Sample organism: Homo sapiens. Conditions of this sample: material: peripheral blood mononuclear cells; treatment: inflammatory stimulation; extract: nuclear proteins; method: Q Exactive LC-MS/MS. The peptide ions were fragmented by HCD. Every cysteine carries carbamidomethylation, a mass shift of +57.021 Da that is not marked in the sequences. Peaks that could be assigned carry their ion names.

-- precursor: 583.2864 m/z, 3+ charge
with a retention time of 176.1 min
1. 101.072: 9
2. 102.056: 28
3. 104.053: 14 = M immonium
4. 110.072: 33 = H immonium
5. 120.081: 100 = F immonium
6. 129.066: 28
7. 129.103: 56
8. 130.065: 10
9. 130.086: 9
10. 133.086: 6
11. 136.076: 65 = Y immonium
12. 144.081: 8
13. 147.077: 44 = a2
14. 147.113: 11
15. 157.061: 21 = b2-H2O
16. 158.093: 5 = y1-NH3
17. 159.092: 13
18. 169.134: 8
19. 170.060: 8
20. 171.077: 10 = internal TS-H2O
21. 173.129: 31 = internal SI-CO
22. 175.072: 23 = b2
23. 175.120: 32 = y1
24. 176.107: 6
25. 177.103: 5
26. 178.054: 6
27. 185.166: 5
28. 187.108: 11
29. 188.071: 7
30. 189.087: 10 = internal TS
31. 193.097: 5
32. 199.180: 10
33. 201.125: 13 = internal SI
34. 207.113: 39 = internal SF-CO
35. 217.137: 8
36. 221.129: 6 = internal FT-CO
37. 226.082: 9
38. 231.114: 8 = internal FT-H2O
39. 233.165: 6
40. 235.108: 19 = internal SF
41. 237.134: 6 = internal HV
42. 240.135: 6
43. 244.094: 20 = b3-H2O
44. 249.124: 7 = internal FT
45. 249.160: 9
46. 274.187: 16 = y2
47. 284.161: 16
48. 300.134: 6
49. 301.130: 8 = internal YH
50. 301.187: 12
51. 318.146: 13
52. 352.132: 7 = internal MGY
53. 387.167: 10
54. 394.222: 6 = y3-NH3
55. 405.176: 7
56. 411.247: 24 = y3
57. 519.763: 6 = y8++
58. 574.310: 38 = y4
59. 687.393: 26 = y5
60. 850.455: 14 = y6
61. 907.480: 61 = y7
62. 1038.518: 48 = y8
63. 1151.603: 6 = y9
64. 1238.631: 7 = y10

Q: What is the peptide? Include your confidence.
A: SSSFTSIMGYLYHVR, 99%